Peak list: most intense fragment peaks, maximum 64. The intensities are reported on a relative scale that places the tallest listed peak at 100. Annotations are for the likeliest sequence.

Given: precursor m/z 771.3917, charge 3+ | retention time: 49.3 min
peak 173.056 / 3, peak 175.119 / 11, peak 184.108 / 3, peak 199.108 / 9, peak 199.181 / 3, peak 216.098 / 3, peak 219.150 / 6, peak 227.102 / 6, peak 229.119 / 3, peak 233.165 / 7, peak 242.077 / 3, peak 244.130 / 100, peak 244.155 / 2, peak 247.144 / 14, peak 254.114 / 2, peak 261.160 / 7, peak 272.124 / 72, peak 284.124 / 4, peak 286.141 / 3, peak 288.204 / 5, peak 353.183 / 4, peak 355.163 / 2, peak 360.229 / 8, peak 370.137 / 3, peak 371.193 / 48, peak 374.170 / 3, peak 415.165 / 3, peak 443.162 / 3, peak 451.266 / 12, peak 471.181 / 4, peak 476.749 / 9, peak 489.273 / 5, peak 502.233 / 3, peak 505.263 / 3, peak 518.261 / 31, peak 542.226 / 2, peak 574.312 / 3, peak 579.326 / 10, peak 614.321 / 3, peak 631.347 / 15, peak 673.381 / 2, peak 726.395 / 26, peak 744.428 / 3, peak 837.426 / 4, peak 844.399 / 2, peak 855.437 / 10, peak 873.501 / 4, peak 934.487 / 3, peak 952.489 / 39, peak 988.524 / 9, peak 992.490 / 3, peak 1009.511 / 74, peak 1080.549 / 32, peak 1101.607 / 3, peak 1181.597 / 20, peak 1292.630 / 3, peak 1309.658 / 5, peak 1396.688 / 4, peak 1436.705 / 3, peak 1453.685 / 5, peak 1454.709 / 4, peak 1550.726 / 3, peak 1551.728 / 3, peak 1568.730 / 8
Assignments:
| m/z | ion |
|---|---|
| 175.119 | y1 +R |
| 288.204 | y2 +I |
| 451.266 | y3 +Y |
| 579.326 | y4 +Q |
| 726.395 | y5 +F |
| 855.437 | y6 +E |
| 952.489 | y7 +P |
| 476.749 | y7²⁺ |
| 1009.511 | y8 +G |
| 505.263 | y8²⁺ |
| 1080.549 | y9 +A |
| 1181.597 | y10 +T |
| 1309.658 | y11 +Q |
| 1396.688 | y12 +S |
| 1568.730 | y14 +DG |
| 173.056 | b1 +(cam)-D |
| 272.124 | b2 +V |
| 371.193 | b3 +V |
| 518.261 | b4 +F |
| 631.347 | b5 +L |
| 744.428 | b6 +I |
| 837.426 | y6-H2O |
| 934.487 | y7-H2O |
| 992.490 | y8-NH3 |
| 1292.630 | y11-NH3 |
| 1550.726 | y14-H2O |
| 254.114 | b2-H2O |
| 353.183 | b3-H2O |
| 244.130 | a2 |
| 199.108 | internal-PE-CO |
| 216.098 | internal-SQ |
| 219.150 | internal-VF-CO |
| 227.102 | internal-PE |
| 229.119 | internal-ID |
| 233.165 | internal-FL-CO |
| 247.144 | internal-VF |
| 261.160 | internal-FL |
| 284.124 | internal-GPE |
| 286.141 | internal-IDG |
| 355.163 | internal-AGPE |
| 360.229 | internal-VFL |
| 374.170 | internal-PEF |
| 489.273 | internal-FLID |
| 502.233 | internal-PEFQ |
| 1551.728 | y14-H2O 13C |
Candidates:
* (cam)-DVVFLIDGSQTAGPEFQYIR (confidence 0.85)
* other (confidence 0.15)
PTMs: carbamidomethylation on the N-terminus | Formula: C105H158N26O33 | Monoisotopic mass: 2311.1485 Da | Precursor error: +2.1 ppm | Explained intensity: 91% | Bonds covered: 18 of 19 | Precursor neutral mass: 2311.153 Da

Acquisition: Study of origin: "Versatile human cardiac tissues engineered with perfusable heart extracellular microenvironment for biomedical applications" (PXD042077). organism=Sus scrofa domesticus. Sample details: material: decellularized heart extracellular matrix hydrogel. The peptides come from proteins digested with trypsin. Fragmentation was carried out by HCD, with Q Exactive HF as the instrument.